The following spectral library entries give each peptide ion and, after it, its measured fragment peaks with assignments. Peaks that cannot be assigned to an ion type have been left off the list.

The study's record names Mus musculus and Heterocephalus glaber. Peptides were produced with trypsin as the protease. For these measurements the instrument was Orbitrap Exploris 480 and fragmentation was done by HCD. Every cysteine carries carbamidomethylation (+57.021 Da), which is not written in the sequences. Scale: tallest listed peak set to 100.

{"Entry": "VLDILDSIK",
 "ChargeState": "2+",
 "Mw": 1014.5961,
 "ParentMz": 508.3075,
 "mass": [916.537,803.451,785.439,688.425,575.341,557.331,462.257,457.227,444.250,429.234,347.229,342.203,328.187,316.151,298.139,260.197,242.187,229.119,227.174,213.160,201.124,185.165,173.128,147.113,130.087,129.102],
 "h": [32.6,100.0,3.6,23.3,26.9,1.5,16.3,6.9,2.6,3.1,19.8,9.9,15.8,8.3,5.4,4.5,1.1,15.1,1.8,19.6,11.1,76.8,1.5,6.4,2.3,3.6],
 "assignment": ["y8","y7","y7-H2O","y6","y5","y5-H2O","y4","DILD internal","y4-H2O","ILDS internal","y3","LDI internal","b3","LDS internal","LDS-H2O internal","y2","y2-H2O","LD internal","IL internal","b2","SI internal","a2","SI-CO internal","y1","y1-NH3","y1-H2O"]}
Est. probability: 0.99

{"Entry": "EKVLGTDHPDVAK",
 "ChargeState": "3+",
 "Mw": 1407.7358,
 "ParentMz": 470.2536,
 "mass": [939.445,529.299,526.771,517.767,464.247,461.225,411.166,357.216,339.204,317.219,312.154,258.147,240.135,218.150,147.113,130.087,129.102,110.072],
 "h": [27.1,35.0,33.3,7.3,10.0,7.0,7.1,8.1,24.5,13.6,7.9,11.5,52.0,6.7,16.6,22.8,100.0,19.5],
 "assignment": ["y9","y5","y10^2+","y10-H2O^2+","precursor-H2O^3+","y9-H2O^2+","GTDH internal","b3","b3-H2O","y3","PDV internal","b2","b2-H2O","y2","y1","y1-NH3","y1-H2O","imm(H)"]}
Est. probability: 0.99

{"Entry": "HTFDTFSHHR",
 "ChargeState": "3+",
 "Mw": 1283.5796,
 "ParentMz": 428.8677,
 "mass": [899.418,784.387,749.326,683.342,602.257,584.248,574.260,536.270,501.211,483.203,449.237,392.698,386.188,364.150,312.179,295.153,268.638,239.115,225.123,175.119,120.081,110.072],
 "h": [17.6,6.6,5.3,11.6,8.4,17.0,6.7,49.5,15.0,10.9,26.9,8.3,5.4,8.8,31.5,7.0,6.7,20.0,12.9,27.5,47.6,100.0],
 "assignment": ["y7","y6","b6","y5","b5","b5-H2O","a5","y4","b4","b4-H2O","y3","y6^2+","b3","TFD internal","y2","y2-NH3","y4^2+","b2","y3^2+","y1","imm(F)","imm(H)"]}
Est. probability: 0.99

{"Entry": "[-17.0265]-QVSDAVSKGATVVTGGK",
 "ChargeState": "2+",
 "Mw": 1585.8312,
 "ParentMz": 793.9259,
 "mass": [1225.649,1126.573,1108.559,1027.498,1009.494,1004.573,986.552,917.546,789.447,784.921,732.421,688.876,670.311,661.387,643.376,587.843,583.273,560.341,555.281,552.327,502.790,484.204,461.273,459.274,456.209,413.167,395.158,373.172,362.204,344.193,329.181,298.141,274.104,261.156,216.135,211.108,204.135,203.069,186.123,183.114,147.113,130.086,129.102],
 "h": [4.1,6.6,5.4,5.7,7.0,76.2,5.5,25.0,60.1,9.5,9.2,4.9,6.9,8.4,12.6,21.0,18.8,8.1,5.9,8.2,11.0,99.6,28.8,6.1,9.3,100.0,14.8,5.1,55.8,4.1,4.6,6.2,14.9,40.0,9.4,5.5,19.0,6.5,4.2,5.1,11.1,4.4,21.8],
 "assignment": ["b13","b12","b12-H2O","b11","b11-H2O","y11","y11-H2O","y10","y9","precursor-H2O^2+","y8","y15^2+","b7","y7","y7-H2O","y13^2+","b6","y6","b12-NH3^2+","y12^2+","y11^2+","b5","y5","y10^2+","a5","b4","b4-H2O","VSDA internal","y4","y4-H2O","GATV internal","b3","SDA internal","y3","SK internal","b2","y2","SD internal","y2-H2O","a2","y1","y1-NH3","y1-H2O"]}
Est. probability: 0.99

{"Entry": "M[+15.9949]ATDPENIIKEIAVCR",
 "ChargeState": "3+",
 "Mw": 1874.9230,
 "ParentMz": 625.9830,
 "mass": [1344.743,1215.698,1101.651,988.562,875.477,829.440,779.411,778.912,747.381,721.395,711.293,672.866,618.339,608.354,604.648,551.325,505.255,456.170,454.229,438.243,435.157,434.217,413.241,341.145,320.126,318.121,219.080,191.085,175.119,173.093,155.082],
 "h": [4.6,10.1,10.6,50.0,64.0,16.3,12.5,11.5,58.3,100.0,11.4,10.3,29.9,9.0,14.7,4.8,36.8,3.8,18.4,9.9,4.6,11.1,7.1,21.4,7.1,4.6,32.4,39.1,6.7,3.5,10.4],
 "assignment": ["y11","y10","y9","y8","y7","y14^2+","y13^2+ isotope","y13^2+","y6","y12^2+","b7-CH4SO","y11^2+","y5","y10^2+","precursor-CH4SO^3+","y9^2+","y4","DPEN internal","PENI internal","y7^2+","b4","y3","EIAV internal","PEN internal","b3","y2-NH3","b2","a2","y1","AT internal","b2-CH4SO"]}
Est. probability: 0.99

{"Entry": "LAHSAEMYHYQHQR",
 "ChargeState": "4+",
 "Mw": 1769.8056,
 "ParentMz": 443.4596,
 "mass": [868.425,731.359,725.317,716.323,568.294,516.746,516.244,440.238,434.714,425.179,397.427,303.181,301.131,209.104,175.120,136.076,110.071],
 "h": [16.4,59.0,25.3,12.3,16.2,19.1,17.9,26.2,52.4,11.2,23.1,13.0,15.1,23.1,13.6,21.2,100.0],
 "assignment": ["y6","y5","y11^2+","y11-H2O^2+","y4","y7^2+ isotope","y7^2+","y3","y6^2+","HSAE internal","y12^4+","y2","YH internal","AH internal","y1","imm(Y)","imm(H)"]}
Est. probability: 0.99